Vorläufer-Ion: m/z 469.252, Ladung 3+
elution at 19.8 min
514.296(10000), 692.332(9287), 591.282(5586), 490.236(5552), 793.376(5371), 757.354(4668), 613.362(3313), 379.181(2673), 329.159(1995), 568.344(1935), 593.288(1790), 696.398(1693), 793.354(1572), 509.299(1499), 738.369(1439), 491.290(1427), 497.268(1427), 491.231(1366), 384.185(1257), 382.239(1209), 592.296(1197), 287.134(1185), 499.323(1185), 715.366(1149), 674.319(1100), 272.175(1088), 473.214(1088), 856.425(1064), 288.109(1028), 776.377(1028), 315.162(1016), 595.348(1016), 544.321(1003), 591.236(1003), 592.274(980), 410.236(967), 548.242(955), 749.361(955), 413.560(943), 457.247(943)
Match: NKTGLVTTTWER
Confidence: high, 90%
Mods: none
Matched intensity: 56%
Bonds covered: 5 of 11
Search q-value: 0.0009
Interpreted peaks: y2-NH3+ = 287.134 | b4-NH3+ = 384.185 | y3-NH3+ = 473.214 | y3+ = 490.236 | b5-NH3+ = 497.268 | b5+ = 514.296 | y4+ = 591.282 | b6-H2O+ = 595.348 | b6+ = 613.362 | y5-H2O+ = 674.319 | y5+ = 692.332 | b7-H2O+ = 696.398 | y6+ = 793.376

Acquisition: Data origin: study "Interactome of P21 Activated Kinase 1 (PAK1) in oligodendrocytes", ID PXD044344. Origin (species): Rattus norvegicus. Sample conditions: material: primary oligodendrocyte culture cells; treatment: anti-PAK1 immunoprecipitation; time: 4 days in vitro; extract: PAK1 immunoprecipitate, in-gel trypsin digest. Digest: trypsin. Instrument: timsTOF Pro.